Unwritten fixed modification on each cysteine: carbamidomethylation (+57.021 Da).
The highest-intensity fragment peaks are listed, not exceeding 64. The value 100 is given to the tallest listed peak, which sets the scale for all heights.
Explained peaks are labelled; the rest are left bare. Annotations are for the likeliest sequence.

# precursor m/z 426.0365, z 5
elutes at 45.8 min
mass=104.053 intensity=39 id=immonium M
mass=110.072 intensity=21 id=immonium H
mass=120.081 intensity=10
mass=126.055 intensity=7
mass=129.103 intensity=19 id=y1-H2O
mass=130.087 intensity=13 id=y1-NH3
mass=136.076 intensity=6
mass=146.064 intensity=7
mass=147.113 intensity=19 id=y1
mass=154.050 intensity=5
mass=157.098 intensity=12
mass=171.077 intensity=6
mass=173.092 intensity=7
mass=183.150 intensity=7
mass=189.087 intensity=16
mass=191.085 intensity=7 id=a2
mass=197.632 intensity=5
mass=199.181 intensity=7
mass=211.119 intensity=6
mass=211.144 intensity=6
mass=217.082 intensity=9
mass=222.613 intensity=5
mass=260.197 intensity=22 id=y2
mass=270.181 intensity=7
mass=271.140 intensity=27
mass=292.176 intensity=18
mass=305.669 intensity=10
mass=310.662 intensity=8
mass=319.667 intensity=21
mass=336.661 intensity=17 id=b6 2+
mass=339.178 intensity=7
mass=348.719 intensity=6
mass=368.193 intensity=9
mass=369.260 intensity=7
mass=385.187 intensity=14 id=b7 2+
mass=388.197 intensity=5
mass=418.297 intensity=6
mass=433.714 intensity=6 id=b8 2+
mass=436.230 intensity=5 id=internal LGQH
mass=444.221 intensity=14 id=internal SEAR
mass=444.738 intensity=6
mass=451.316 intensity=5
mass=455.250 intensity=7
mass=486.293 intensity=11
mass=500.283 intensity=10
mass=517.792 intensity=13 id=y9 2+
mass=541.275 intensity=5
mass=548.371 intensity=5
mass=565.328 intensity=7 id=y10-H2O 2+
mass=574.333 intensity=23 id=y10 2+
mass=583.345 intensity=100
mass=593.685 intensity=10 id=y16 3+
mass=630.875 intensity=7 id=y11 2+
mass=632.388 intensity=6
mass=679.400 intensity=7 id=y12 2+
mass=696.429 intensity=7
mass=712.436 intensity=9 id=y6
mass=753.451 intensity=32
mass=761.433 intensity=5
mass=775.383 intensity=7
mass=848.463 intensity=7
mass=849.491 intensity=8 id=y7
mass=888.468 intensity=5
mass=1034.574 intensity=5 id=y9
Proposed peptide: MSEARPPPLLGQHTTHILK - near certain, 99%
Calculated monoisotopic mass: 2125.1466 Da
Error: -0.2 ppm
Neutral mass: 2125.146 Da

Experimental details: The specimen is from Homo sapiens. The sample: material: kidney tissue; method: LC-MS/MS, Q Exactive HF. The proteins had been digested by trypsin. For these spectra the fragmentation method was HCD.